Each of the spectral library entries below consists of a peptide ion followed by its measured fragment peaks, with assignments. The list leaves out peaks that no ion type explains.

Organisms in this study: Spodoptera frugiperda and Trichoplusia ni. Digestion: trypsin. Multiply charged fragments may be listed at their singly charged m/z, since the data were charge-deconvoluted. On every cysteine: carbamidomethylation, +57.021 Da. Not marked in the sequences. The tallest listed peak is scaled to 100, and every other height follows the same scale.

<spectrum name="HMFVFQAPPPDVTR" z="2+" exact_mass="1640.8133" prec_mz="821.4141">
<productMz>175.120 241.113 269.107 279.117 375.236 398.165 416.176 487.250 515.243 634.314 662.316 684.369 764.394 781.422 790.374 852.460 980.512 1127.585 1226.662 1373.717</productMz>
<RelativeIntensity>4 11 55 3 22 32 20 4 18 3 4 10 17 100 11 48 26 56 34 83</RelativeIntensity>
<ion>"y1" "a2" "b2" "internal-MF" "y3" "b3-H2O" "b3" "a4" "b4" "a5" "b5" "y6" "y7-NH3" "y7" "b6" "y8" "y9" "y10" "y11" "y12"</ion>
</spectrum>
Confidence in the match: 99%

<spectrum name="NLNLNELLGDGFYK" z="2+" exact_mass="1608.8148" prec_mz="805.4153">
<productMz>120.081 129.102 130.087 136.076 147.113 200.140 211.108 228.134 244.093 292.164 310.177 324.169 325.152 342.177 357.176 438.236 455.262 457.245 470.263 471.221 514.266 552.282 629.300 681.325 686.315 698.348 799.401 912.485 1023.515 1041.527 1155.569 1268.650 1365.671 1382.694</productMz>
<RelativeIntensity>9 8 6 9 12 100 12 92 8 3 25 3 14 38 10 3 11 7 2 10 61 3 14 8 96 6 69 50 10 36 94 45 22 61</RelativeIntensity>
<ion>"immonium F" "y1-H2O" "y1-NH3" "immonium Y" "y1" "a2" "b2-NH3" "b2" "internal-NE" "y2-H2O" "y2" "b3-H2O" "b3-NH3" "b3" "internal-LNE" "b4-NH3" "b4" "y3" "internal-LNEL" "internal-NLNE" "y4" "b5-NH3" "y5" "b6-NH3" "y6" "b6" "y7" "y8" "y9-H2O" "y9" "y10" "y11" "y12-NH3" "y12"</ion>
</spectrum>
Confidence in the match: 99%

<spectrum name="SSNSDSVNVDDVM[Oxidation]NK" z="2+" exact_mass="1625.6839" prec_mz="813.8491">
<productMz>129.102 147.076 157.061 174.088 175.072 184.072 202.082 261.156 271.104 272.087 289.115 299.099 317.110 330.127 344.195 358.136 376.147 391.164 404.144 408.192 443.262 444.173 473.163 474.150 477.164 491.177 507.260 558.291 560.196 578.210 622.285 673.316 737.314 772.382 836.381 886.426 933.400 950.425 985.499 1049.495 1072.531 1136.530 1251.558 1274.582 1338.594</productMz>
<RelativeIntensity>4 4 5 5 20 5 21 18 6 4 5 5 12 8 12 10 13 5 9 37 5 10 5 11 4 9 25 11 4 4 21 19 72 11 36 47 11 100 16 35 25 37 29 11 17</RelativeIntensity>
<ion>"y1-H2O" "a2" "b2-H2O" "internal-SN-CO" "b2" "internal-SN-H2O" "internal-SN" "y2" "b3-H2O" "b3-NH3" "b3" "internal-NSD-H2O" "internal-NSD" "internal-VDD" "y3-CH4SO" "b4-H2O" "b4" "y3-NH3" "internal-SNSD" "y3" "y4-CH4SO" "internal-NVDD" "b5-H2O" "b5-NH3" "internal-DDVM[Oxidation]" "b5" "y4" "y5-CH4SO" "b6-H2O" "b6" "y5" "y6-CH4SO" "y6" "y7-CH4SO" "y7" "y8-CH4SO" "y8-NH3" "y8" "y9-CH4SO" "y9" "y10-CH4SO" "y10" "y11" "y12-CH4SO" "y12"</ion>
</spectrum>
Confidence in the match: 99%

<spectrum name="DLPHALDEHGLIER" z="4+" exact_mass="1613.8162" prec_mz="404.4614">
<productMz>157.133 175.119 185.129 201.124 207.124 209.104 229.118 235.120 249.098 267.110 304.162 417.245 418.227 427.231 437.213 462.911 530.330 587.352 645.329 724.412 853.447 968.481 1081.564 1152.604 1289.658</productMz>
<RelativeIntensity>4 23 3 100 4 13 7 29 5 5 5 16 12 12 6 7 12 71 6 31 4 24 18 43 51</RelativeIntensity>
<ion>"internal-AL-CO" "y1" "internal-AL" "a2" "internal-PH-CO" "internal-HA" "b2" "internal-PH" "internal-EH-H2O" "internal-EH" "y2" "y3" "y7-H2O(2+)" "y7(2+)" "b8-H2O(2+)" "y12(3+)" "y4" "y5" "y11(2+)" "y6" "y7" "y8" "y9" "y10" "y11"</ion>
</spectrum>
Confidence in the match: 99%

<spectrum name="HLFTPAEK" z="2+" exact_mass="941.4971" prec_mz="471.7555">
<productMz>129.103 130.086 147.113 169.097 223.156 251.150 258.145 276.156 298.139 347.194 380.207 398.219 426.236 444.246 481.257 499.266 527.281 545.294 667.355 692.364 805.445 942.505</productMz>
<RelativeIntensity>25 17 33 7 77 71 18 15 18 7 15 13 23 90 17 34 5 12 13 65 38 100</RelativeIntensity>
<ion>"y1-H2O" "y1-NH3" "y1" "internal-PA" "a2" "b2" "y2-H2O" "y2" "internal-PAE" "y3" "b3-H2O" "b3" "y4-H2O" "y4" "b4-H2O" "b4" "y5-H2O" "y5" "b6" "y6" "y7" "precursor"</ion>
</spectrum>
Confidence in the match: 99%

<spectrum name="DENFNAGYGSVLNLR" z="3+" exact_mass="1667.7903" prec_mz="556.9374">
<productMz>129.067 136.076 175.119 213.159 217.082 245.076 288.200 402.244 515.330 614.402 701.436 758.453 921.509</productMz>
<RelativeIntensity>7 68 8 10 15 14 9 12 98 17 18 100 15</RelativeIntensity>
<ion>"internal-AG" "immonium Y" "y1" "internal-VL" "a2" "b2" "y2" "y3" "y4" "y5" "y6" "y7" "y8"</ion>
</spectrum>
Confidence in the match: 99%